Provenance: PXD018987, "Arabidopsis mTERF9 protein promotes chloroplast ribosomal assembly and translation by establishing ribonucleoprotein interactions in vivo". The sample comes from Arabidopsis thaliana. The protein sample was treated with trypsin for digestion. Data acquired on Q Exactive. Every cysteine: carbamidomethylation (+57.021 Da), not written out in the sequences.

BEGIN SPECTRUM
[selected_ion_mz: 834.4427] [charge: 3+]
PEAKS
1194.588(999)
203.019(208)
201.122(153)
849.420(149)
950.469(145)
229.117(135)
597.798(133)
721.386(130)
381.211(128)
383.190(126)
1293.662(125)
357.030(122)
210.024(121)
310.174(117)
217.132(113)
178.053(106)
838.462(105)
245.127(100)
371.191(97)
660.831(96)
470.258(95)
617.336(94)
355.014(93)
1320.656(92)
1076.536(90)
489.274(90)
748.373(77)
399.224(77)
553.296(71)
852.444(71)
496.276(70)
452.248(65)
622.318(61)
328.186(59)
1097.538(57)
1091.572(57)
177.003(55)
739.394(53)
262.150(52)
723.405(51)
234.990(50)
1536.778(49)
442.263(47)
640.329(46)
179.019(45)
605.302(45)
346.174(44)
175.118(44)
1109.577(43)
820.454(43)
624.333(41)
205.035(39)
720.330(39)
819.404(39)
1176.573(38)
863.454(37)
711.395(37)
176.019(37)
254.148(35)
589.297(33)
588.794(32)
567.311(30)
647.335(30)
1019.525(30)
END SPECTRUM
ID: EVVAAPGVELGSVVPFTTMQGAVSR
Assignment confidence: 99%
PTMs: none | Matched intensity: 65%
Marked peaks:
175.118 y1+
262.150 y2+
489.274 y5+
617.336 y6+
748.373 y7+
849.420 y8+
950.469 y9+
1097.538 y10+
1194.588 y11+
597.798 y11++
1293.662 y12+
647.335 y12++
1536.778 y15+
229.117 b2+
328.186 b3+
399.224 b4+
470.258 b5+
567.311 b6+
624.333 b7+
723.405 b8+
852.444 b9+
1109.577 b12+
245.127 y2-NH3+
1176.573 y11-H2O+
588.794 y11-H2O++
310.174 b3-H2O+
381.211 b4-H2O+
452.248 b5-H2O+
1091.572 b12-H2O+
201.122 a2+
442.263 a5+
254.148 int PGV
346.174 int PFT
383.190 int PGVE
496.276 int PGVEL
553.296 int PGVELG
589.297 y11-H2O++ isotope